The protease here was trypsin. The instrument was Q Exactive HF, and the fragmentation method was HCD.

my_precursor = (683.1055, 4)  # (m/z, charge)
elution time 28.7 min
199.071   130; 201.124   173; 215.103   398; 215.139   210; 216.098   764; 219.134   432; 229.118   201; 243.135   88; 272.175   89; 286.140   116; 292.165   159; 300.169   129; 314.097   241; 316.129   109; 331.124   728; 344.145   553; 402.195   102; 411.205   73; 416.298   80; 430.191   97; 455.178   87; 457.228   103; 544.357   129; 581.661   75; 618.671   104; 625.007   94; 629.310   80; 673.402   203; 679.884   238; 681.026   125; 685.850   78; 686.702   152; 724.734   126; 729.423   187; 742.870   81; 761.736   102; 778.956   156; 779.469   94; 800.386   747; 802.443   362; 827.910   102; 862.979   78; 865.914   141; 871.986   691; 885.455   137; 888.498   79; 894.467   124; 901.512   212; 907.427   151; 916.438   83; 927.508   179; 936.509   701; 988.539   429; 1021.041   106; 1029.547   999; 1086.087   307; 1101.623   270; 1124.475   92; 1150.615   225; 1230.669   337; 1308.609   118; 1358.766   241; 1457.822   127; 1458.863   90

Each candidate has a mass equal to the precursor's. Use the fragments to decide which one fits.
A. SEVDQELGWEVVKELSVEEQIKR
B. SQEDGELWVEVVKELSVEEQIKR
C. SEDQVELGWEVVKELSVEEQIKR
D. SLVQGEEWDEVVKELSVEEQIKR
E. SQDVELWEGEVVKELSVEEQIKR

Selected: E, SQDVELWEGEVVKELSVEEQIKR. b and y ions matched in the spectrum: 15 for A, 14 for B, 15 for C, 14 for D and 23 for E.

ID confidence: very strong, 99%
Fragment ions: b2-NH3 at 199.07 | internal-LS at 201.12 | internal-DV at 215.10 | internal-EL-CO at 215.14 | b2 at 216.10 | internal-VE at 229.12 | internal-EL at 243.14 | internal-LW-CO at 272.18 | internal-GEV at 286.14 | internal-LW at 300.17 | b3-NH3 at 314.10 | internal-WE at 316.13 | b3 at 331.12 | internal-DVE at 344.15 | a4 at 402.20 | y3 at 416.30 | b4 at 430.19 | internal-DVEL at 457.23 | y4 at 544.36 | y15+++ at 581.66 | y5 at 673.40 | y11++ at 679.88 | y17+++ at 686.70 | y12++ at 729.42 | y13++ at 778.96 | y6 at 802.44 | y15-H2O++ at 862.98 | y15++ at 871.99 | y7 at 901.51 | y16-H2O++ at 927.51 | y16++ at 936.51 | y8 at 988.54 | y17-NH3++ at 1021.04 | y17++ at 1029.55 | y18++ at 1086.09 | y9 at 1101.62 | y19++ at 1150.62 | y10 at 1230.67 | y11 at 1358.77 | y12 at 1457.82